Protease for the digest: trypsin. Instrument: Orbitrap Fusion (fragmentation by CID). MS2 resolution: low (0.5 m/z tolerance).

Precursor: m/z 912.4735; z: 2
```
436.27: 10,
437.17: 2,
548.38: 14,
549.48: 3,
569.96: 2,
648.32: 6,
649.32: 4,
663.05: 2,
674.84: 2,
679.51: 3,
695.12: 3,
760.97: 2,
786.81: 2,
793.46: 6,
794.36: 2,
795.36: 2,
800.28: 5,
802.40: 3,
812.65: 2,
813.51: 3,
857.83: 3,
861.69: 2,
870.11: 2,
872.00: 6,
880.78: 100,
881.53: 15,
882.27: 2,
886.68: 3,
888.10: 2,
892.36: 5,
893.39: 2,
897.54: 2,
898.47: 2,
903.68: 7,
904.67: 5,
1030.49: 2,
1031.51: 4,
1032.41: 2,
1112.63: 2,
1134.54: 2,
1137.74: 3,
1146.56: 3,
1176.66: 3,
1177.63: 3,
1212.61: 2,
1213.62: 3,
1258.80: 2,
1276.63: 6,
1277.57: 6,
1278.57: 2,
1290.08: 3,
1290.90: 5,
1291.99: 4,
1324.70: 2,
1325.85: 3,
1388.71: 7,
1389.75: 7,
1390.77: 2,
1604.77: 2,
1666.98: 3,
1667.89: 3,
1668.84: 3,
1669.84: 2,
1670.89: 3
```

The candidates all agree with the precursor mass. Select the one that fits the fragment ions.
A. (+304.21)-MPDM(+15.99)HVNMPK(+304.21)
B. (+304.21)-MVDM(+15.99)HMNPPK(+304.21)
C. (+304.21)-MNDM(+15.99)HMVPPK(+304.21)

Option A, (+304.21)-MPDM(+15.99)HVNMPK(+304.21). Matched b and y ions: 13 for A, 6 for B and 6 for C.

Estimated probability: 0.99
Peak identities: 548.38 -> y_2, 436.27 -> b_1, 1388.71 -> y_9, 1389.75 -> y_9 isotope, 648.32 -> b_3, 1276.63 -> b_8, 793.46 -> y_4, 1277.57 -> b_8 isotope, 1031.51 -> b_6, 649.32 -> b_3 isotope, 549.48 -> y_2 isotope, 679.51 -> y_3, 1176.66 -> y_7, 794.36 -> y_4 isotope, 437.17 -> b_1 isotope, 1032.41 -> b_6 isotope